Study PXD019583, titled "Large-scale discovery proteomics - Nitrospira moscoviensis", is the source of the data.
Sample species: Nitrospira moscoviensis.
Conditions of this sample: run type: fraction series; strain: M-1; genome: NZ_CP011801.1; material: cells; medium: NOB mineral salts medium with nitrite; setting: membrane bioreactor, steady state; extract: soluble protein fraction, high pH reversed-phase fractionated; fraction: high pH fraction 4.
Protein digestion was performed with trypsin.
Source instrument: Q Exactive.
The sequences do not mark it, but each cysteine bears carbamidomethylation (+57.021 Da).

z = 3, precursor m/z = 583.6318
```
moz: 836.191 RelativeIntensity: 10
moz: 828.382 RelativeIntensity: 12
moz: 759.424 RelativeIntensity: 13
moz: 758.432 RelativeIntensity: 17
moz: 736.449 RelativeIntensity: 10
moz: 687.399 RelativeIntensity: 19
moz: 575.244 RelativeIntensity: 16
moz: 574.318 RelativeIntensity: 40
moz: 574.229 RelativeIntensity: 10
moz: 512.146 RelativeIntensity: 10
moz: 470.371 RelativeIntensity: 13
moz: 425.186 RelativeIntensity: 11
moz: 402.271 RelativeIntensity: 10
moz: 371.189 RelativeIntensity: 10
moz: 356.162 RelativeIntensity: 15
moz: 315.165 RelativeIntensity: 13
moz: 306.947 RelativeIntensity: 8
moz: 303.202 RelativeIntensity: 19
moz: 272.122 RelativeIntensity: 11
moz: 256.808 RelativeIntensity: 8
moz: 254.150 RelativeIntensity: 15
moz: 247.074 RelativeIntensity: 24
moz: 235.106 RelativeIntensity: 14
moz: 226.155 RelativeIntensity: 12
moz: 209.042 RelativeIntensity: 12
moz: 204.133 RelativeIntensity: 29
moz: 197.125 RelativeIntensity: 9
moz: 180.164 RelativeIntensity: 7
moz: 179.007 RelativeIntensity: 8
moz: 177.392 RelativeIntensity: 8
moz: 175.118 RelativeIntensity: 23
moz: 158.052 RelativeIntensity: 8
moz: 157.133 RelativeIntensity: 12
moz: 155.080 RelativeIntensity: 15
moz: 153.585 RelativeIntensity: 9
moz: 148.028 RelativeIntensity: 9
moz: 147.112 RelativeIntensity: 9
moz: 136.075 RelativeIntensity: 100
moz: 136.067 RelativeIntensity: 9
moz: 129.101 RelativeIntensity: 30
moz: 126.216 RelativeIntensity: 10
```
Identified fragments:
mz,ion
136.08,Y immonium
574.32,y6
129.10,y1-H2O
204.13,y2
687.40,y7
303.20,y3
758.43,y8
575.24,b5
155.08,int. PG
254.15,int. VPG
235.11,int. YA
315.17,int. TNV
828.38,b8
272.12,int. GDV
402.27,y4
371.19,int. GDVV
147.11,y1
Sequence: METNVPGVYAIGDVVGK
Chance of being right: 0.99
Formula: C77H125N19O25S
Precursor mass error: -4.5 ppm
Intensity explained: 59%
Backbone bonds with an ion: 9 of 16
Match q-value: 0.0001
Protein: Dihydrolipoyl dehydrogenase (lpd, A0A0K2GBB3)
Protein positions: 297-313
Protein's organism: Nitrospira moscoviensis
Observed mass: 1747.874 Da
Residues whose order the peaks leave open: M1-V5, P6-V8, G12-D13